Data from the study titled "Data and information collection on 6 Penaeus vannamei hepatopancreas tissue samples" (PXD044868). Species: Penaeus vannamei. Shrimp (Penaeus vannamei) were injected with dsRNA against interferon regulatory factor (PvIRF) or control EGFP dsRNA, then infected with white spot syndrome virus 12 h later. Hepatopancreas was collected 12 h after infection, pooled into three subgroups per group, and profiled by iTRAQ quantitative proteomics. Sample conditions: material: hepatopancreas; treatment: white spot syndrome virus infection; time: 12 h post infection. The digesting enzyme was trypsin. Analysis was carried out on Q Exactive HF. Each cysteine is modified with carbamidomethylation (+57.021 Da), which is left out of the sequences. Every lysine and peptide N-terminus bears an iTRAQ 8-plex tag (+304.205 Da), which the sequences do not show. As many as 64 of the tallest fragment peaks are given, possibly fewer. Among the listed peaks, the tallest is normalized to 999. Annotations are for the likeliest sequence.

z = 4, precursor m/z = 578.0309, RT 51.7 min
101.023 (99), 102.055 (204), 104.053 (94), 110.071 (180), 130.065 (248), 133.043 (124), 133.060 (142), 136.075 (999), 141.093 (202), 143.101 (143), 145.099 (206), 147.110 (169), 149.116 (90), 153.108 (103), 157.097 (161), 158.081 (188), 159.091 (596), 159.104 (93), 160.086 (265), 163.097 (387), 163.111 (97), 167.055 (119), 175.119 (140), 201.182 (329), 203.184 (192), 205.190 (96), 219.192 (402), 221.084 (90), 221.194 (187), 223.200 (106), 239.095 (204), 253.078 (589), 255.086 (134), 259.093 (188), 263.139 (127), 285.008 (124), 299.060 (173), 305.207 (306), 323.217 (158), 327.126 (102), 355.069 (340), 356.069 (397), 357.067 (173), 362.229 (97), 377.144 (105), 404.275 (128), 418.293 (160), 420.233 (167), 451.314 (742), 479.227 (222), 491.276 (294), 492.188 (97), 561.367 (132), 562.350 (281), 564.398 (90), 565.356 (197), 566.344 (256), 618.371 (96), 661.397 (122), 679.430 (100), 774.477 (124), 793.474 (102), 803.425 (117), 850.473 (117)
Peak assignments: y1 451.31, y2 566.34, y3 679.43, y4++ 420.23, b1 362.23, b2 491.28, immonium E 102.06, immonium C(cam) 133.04, immonium W 159.09
Call: GESEEDFWWCIDK
Match confidence: 99%
Molecular formula: C90[13C]14H149N23[15N]2O32S | Precursor mass error: +0.6 ppm | Intensity explained: 20% | Cleavages seen: 6 of 12 | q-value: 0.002 | Protein: Adenosylhomocysteinase (C7M84_010894, A0A423T3K1) | Organism: Penaeus vannamei | Neutral mass: 2308.094 Da | Residues the ladder does not order: S3-W9